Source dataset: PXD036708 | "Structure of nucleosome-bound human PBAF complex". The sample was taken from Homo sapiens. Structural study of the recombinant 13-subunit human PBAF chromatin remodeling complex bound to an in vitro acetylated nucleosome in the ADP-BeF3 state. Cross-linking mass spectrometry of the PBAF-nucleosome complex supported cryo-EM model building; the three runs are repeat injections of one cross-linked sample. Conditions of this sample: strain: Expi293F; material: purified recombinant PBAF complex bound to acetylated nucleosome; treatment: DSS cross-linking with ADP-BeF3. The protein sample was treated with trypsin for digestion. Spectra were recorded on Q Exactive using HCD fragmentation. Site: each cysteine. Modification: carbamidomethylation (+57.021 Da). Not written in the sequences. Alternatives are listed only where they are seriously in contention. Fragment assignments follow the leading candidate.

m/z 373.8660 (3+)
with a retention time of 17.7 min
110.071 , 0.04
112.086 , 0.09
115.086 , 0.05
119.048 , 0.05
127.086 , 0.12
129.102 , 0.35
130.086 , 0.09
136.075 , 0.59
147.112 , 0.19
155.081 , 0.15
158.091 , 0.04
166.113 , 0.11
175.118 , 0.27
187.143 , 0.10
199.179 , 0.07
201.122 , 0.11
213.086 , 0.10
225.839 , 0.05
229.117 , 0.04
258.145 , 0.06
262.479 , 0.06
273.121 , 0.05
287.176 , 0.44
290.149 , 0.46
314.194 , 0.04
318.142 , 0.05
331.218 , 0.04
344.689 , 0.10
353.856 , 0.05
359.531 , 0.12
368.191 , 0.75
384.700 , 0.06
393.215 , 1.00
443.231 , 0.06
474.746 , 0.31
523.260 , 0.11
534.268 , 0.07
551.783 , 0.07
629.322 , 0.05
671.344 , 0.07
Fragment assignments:
  175.118 y1+
  331.218 y2+
  166.113 y2++
  287.176 y4++
  344.689 y5++
  393.215 y6++
  262.479 y6+++
  474.746 y7++
  158.091 y1-NH3+
  314.194 y2-NH3+
  443.231 y3-NH3+
  671.344 y5-NH3+
  384.700 y6-NH3++
  318.142 b2-NH3+
  368.191 p-NH3+++
  201.122 DL-CO internal
  213.086 PD internal
  229.117 DL internal
  112.086 Imm-R-NH3
  136.075 Imm-Y
First choice: K(+43.01)YPDLERR [65%]; else (+43.01)-KYPDLERR [25%]
The peaks do not settle the modification site.
Organism: Homo sapiens